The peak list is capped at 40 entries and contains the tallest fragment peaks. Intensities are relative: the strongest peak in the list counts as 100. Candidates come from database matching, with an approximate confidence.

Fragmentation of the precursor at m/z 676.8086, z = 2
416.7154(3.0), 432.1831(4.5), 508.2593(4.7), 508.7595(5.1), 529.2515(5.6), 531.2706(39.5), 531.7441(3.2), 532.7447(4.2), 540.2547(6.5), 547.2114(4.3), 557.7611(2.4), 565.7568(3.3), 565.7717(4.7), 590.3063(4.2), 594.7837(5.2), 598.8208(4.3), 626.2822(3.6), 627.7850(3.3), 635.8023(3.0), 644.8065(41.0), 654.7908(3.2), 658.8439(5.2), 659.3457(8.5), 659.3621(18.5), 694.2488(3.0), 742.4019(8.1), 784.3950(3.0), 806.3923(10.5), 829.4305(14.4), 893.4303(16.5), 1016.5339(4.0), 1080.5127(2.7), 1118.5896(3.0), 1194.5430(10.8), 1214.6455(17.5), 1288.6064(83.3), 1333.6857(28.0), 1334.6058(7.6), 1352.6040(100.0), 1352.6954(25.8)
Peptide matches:
#1 TGDWSM(ox)KPVC(cam)R	99%
Theoretical neutral mass: 1351.6013 Da
Mass error: +1.0 ppm
Cleavages seen: 7 of 10
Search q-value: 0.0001
Residues whose order the peaks leave open: P8-R11
Assignments: 531.2706 [y4], 659.3621 [y5], 806.3923 [y6], 893.4303 [y7], 540.2547 [y8^2+], 1194.5430 [y9], 626.2822 [y10^2+], 547.2114 [b5], 694.2488 [b6], 742.4019 [y6-CH4SO], 829.4305 [y7-CH4SO], 508.2593 [y8-CH4SO^2+], 531.7441 [y8-NH3^2+], 644.8065 [precursor-CH4SO^2+], 1352.6040 [precursor], 508.7595 [y8-CH4SO^2+ iso1]

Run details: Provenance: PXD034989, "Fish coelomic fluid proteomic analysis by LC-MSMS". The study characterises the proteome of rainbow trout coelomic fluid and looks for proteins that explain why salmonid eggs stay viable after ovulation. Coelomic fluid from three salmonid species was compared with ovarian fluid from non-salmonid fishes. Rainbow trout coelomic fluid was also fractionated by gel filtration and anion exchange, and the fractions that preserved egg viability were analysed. Proteolysis was carried out with trypsin. MS used: timsTOF Pro.